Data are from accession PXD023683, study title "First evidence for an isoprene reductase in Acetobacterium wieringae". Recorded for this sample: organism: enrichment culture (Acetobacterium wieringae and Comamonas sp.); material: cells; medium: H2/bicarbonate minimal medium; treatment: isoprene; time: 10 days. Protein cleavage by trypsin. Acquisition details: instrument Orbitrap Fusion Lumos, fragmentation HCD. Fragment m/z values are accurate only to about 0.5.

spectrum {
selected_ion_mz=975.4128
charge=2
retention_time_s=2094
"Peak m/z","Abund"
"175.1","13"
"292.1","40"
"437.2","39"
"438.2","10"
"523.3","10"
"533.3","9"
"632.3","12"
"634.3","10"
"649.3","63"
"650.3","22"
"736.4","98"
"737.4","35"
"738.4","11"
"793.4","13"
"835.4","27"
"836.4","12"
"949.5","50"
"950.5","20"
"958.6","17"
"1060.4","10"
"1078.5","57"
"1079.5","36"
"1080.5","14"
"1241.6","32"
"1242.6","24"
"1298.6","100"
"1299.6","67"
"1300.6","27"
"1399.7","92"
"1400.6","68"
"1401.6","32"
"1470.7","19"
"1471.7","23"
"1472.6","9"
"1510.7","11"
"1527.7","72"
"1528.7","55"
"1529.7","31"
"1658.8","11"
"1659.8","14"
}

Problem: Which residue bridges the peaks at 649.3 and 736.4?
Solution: The step is 87.1; serine (S) has residue mass 87.0 and matches it.

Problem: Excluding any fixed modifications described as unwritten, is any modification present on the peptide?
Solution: Nope.

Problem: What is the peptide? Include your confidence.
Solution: SGFMGATGYENVSPDMMR
Confidence: very strong, 99%

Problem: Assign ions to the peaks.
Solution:
175.1  y1
292.1  b3
437.2  y3
438.2  y3 M+1
523.3  a6
533.3  b6-H2O
632.3  y5-NH3
634.3  b7-H2O
649.3  y5
650.3  y5 M+1
736.4  y6
737.4  y6 M+1
835.4  y7
836.4  y7 M+1
949.5  y8
950.5  y8 M+1
1060.4  y9-H2O
1078.5  y9
1079.5  y9 M+1
1241.6  y10
1242.6  y10 M+1
1298.6  y11
1299.6  y11 M+1
1399.7  y12
1400.6  y12 M+1
1470.7  y13
1510.7  y14-NH3
1527.7  y14
1528.7  y14 M+1
1658.8  y15
1659.8  y15 M+1

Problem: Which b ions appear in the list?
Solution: b3.

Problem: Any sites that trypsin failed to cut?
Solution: None were missed.

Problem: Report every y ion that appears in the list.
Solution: y1, y3, y5, y6, y7, y8, y9, y10, y11, y12, y13, y14 and y15.

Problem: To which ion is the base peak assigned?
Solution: At m/z 1298.6 the ion is y11, which denotes the last 11 residues (GYENVSPDMMR), charge 1+.